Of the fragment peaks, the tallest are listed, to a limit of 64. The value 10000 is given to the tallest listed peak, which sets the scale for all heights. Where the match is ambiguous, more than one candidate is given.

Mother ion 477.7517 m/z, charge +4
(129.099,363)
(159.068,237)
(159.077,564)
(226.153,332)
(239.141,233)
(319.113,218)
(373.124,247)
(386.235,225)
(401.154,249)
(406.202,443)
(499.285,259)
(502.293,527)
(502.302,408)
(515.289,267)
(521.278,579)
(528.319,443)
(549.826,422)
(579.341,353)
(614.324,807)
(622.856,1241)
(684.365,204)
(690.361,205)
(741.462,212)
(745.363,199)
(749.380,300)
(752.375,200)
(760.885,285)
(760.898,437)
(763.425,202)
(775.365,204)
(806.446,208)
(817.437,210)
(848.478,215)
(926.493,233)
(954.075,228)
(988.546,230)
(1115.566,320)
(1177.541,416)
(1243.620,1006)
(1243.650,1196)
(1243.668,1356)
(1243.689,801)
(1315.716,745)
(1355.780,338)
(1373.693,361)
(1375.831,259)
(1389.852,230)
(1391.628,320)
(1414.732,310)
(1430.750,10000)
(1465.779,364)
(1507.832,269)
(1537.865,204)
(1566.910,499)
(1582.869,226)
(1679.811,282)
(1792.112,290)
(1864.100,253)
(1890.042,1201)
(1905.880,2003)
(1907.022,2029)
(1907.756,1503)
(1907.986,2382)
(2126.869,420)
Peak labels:
239.141,b2-H2O
499.285,b4
502.302,y4
521.278,b9++
614.324,b5
752.375,b13-NH3++
760.885,b13++
817.437,b14++
1243.620,b11
1907.986,precursor
Ranked matches: {"KQLEDGRTLSDYNIQK": "fairly confident"}
PTMs: none
Theoretical neutral mass: 1906.9749 Da
Intensity explained: 15%
Bond coverage: 7 of 15

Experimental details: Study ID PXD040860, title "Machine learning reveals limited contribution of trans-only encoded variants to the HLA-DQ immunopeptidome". Sample organism: Homo sapiens. Conditions of this sample: run type: fraction series; strain: IHW09075; material: HLA-homozygous B lymphoblastoid cells; medium: RPMI with 15% fetal bovine serum and sodium pyruvate; extract: HLA-DQ-bound peptides (SPVL3 antibody affinity eluate); fraction: RP-HPLC fraction 20. The peptides were not produced by a protease digestion step. The measurements were made on TripleTOF 5600.